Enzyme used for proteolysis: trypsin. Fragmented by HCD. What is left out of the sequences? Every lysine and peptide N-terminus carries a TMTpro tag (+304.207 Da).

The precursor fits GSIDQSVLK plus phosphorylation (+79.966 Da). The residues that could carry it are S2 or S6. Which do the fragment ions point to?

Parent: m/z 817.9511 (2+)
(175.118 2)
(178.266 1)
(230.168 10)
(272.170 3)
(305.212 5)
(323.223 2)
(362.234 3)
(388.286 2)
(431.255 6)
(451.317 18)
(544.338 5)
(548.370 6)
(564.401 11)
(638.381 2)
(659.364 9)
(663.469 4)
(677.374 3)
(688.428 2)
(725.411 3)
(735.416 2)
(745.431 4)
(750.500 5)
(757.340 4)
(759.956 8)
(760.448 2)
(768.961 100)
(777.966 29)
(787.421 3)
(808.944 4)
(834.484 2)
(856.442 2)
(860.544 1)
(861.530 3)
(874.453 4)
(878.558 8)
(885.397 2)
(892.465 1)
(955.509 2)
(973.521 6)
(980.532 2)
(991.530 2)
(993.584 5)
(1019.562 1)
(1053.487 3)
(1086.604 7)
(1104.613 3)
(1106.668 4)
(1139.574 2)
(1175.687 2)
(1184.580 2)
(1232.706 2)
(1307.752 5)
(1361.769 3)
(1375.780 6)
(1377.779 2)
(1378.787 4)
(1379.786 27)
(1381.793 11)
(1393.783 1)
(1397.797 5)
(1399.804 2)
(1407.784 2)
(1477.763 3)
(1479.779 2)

The site that agrees with y4 at 750.500, y5 at 878.558 and y6 at 993.584 is S2 and not S6. Site = S2; peptide = GS[Phospho]IDQSVLK.

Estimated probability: 99%
Fragment ions:
305.212: cleaved tag
362.234: b1
431.255: b2-H3PO4
451.317: y1
544.338: b3-H3PO4
564.401: y2
659.364: b4-H3PO4
663.469: y3
750.500: y4
757.340: b4
768.961: parent-H3PO4²⁺
787.421: b5-H3PO4
808.944: parent-H2O²⁺
860.544: y5-H2O
861.530: y5-NH3
874.453: b6-H3PO4
878.558: y5
885.397: b5
973.521: b7-H3PO4
993.584: y6
1053.487: b7-H2O
1086.604: b8-H3PO4
1106.668: y7
1175.687: y8-H3PO4
1184.580: b8